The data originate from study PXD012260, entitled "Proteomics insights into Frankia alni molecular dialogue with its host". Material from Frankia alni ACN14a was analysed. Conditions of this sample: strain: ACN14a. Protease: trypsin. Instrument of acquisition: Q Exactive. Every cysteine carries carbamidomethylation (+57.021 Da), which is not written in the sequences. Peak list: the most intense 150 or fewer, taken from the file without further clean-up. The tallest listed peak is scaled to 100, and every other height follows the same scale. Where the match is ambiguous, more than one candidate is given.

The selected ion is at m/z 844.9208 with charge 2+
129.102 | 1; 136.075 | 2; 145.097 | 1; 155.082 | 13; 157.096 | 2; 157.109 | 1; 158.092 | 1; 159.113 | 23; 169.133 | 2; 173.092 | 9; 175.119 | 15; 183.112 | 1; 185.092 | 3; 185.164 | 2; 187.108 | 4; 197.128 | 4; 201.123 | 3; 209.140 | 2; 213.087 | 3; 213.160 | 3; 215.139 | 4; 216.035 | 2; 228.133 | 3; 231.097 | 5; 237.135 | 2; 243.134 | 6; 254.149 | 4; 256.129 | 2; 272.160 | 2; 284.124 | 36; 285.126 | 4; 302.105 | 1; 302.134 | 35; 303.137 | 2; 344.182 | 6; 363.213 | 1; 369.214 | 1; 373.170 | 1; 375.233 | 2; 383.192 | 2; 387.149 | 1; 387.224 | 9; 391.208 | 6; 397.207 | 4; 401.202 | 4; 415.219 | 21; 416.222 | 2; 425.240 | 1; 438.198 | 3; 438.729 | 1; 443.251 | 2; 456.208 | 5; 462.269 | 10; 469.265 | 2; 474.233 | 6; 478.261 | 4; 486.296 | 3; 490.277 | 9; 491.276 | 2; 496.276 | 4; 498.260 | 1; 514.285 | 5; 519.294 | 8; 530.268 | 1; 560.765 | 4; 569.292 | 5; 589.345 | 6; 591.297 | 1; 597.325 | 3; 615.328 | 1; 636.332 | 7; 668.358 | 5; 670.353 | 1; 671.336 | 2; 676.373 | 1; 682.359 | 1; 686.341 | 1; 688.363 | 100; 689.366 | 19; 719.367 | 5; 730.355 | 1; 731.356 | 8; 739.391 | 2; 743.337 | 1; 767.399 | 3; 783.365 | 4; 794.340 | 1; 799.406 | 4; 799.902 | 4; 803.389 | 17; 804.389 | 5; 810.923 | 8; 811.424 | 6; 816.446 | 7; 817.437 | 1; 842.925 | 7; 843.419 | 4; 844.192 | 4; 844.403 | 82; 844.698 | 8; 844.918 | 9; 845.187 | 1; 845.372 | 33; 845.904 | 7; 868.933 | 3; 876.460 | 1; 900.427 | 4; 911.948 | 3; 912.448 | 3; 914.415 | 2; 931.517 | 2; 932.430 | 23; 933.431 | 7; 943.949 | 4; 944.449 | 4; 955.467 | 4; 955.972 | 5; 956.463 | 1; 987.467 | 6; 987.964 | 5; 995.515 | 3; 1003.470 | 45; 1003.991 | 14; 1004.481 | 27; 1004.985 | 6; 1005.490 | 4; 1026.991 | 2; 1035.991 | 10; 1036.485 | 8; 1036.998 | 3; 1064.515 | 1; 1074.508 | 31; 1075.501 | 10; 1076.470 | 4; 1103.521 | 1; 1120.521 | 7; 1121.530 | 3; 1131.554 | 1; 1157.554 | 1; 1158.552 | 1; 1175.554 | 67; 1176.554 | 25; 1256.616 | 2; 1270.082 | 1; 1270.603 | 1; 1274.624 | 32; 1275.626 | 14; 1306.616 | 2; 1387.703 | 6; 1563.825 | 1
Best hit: ATEIVTAAEDPESSLR - 99%
Theoretical neutral mass: 1687.8265 Da | Intensity explained: 59% | Bonds covered: 12 of 15 | Stretches of unproven order: A1-T2, P11-E12, S14-L15
Fragment ions: 175.119 = y1; 375.233 = y3; 462.269 = y4; 688.363 = y6; 803.389 = y7; 932.430 = y8; 1003.470 = y9; 1074.508 = y10; 1175.554 = y11; 1274.624 = y12; 1387.703 = y13; 173.092 = b2; 302.134 = b3; 415.219 = b4; 514.285 = b5; 157.109 = y1-H2O; 158.092 = y1-NH3; 670.353 = y6-H2O; 671.336 = y6-NH3; 914.415 = y8-H2O; 1157.554 = y11-H2O; 1256.616 = y12-H2O; 155.082 = b2-H2O; 284.124 = b3-H2O; 397.207 = b4-H2O; 496.276 = b5-H2O; 597.325 = b6-H2O; 668.358 = b7-H2O; 739.391 = b8-H2O; 145.097 = a2; 387.224 = a4; 486.296 = a5; 844.918 = precursor++; 183.112 = int(VT-H2O); 185.092 = int(DP-CO); 185.164 = int(IV-CO); 201.123 = int(VT); 213.087 = int(DP); 213.160 = int(IV); 215.139 = int(EI-CO); 231.097 = int(TE); 243.134 = int(EI); 254.149 = int(VTA-H2O); 272.160 = int(VTA); 344.182 = int(TEI); 373.170 = int(TAAE); 387.149 = int(AAED); 443.251 = int(TEIV); 285.126 = b3-H2O iso1; 303.137 = b3 iso1; 416.222 = b4 iso1; 689.366 = y6 iso1; 804.389 = y7 iso1; 933.431 = y8 iso1; 1004.481 = y9 iso1; 1005.490 = y9 iso2; 1158.552 = y11-H2O iso1; 1176.554 = y11 iso1; 1275.626 = y12 iso1